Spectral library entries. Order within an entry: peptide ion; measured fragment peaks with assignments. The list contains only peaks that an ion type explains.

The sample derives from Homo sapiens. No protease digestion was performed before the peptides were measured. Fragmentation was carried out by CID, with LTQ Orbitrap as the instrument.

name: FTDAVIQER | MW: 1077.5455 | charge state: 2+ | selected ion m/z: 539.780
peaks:
Mz:221.129 h:9 assignment:a2+
Mz:249.124 h:13 assignment:b2+
Mz:286.139 h:2 assignment:internal DAV
Mz:288.119 h:2 assignment:internal TDA
Mz:304.162 h:9 assignment:y2+
Mz:346.140 h:7 assignment:b3-H2O+
Mz:364.151 h:11 assignment:b3+
Mz:387.188 h:3 assignment:internal TDAV
Mz:407.193 h:5 assignment:a4+
Mz:417.178 h:2 assignment:b4-H2O+
Mz:432.221 h:32 assignment:y3+
Mz:435.188 h:17 assignment:b4+
Mz:516.247 h:26 assignment:b5-H2O+
Mz:530.774 h:20 assignment:precursor-H2O++
Mz:545.305 h:100 assignment:y4+
Mz:629.330 h:6 assignment:b6-H2O+
Mz:644.374 h:39 assignment:y5+
Mz:647.341 h:15 assignment:b6+
Mz:715.411 h:15 assignment:y6+
Mz:775.400 h:6 assignment:b7+
Mz:830.438 h:63 assignment:y7+
Mz:904.443 h:3 assignment:b8+
Mz:931.487 h:4 assignment:y8+
//
Conf.: confident, 99%

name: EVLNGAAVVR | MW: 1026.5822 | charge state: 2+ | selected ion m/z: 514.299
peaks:
Mz:175.119 h:18 assignment:y1+
Mz:201.124 h:14 assignment:a2+
Mz:228.134 h:16 assignment:internal LN
Mz:229.118 h:12 assignment:b2+
Mz:274.187 h:71 assignment:y2+
Mz:324.192 h:15 assignment:b3-H2O+
Mz:373.256 h:61 assignment:y3+
Mz:391.729 h:21 assignment:y8-NH3++
Mz:400.243 h:25 assignment:y8++
Mz:438.235 h:22 assignment:b4-H2O+
Mz:444.293 h:100 assignment:y4+
Mz:495.256 h:34 assignment:b5-H2O+
Mz:505.297 h:12 assignment:precursor-H2O++
Mz:566.292 h:41 assignment:b6-H2O+
Mz:572.352 h:89 assignment:y6+
Mz:637.331 h:40 assignment:b7-H2O+
Mz:686.395 h:77 assignment:y7+
Mz:736.400 h:40 assignment:b8-H2O+
Mz:799.479 h:57 assignment:y8+
Mz:835.470 h:17 assignment:b9-H2O+
//
Conf.: confident, 99%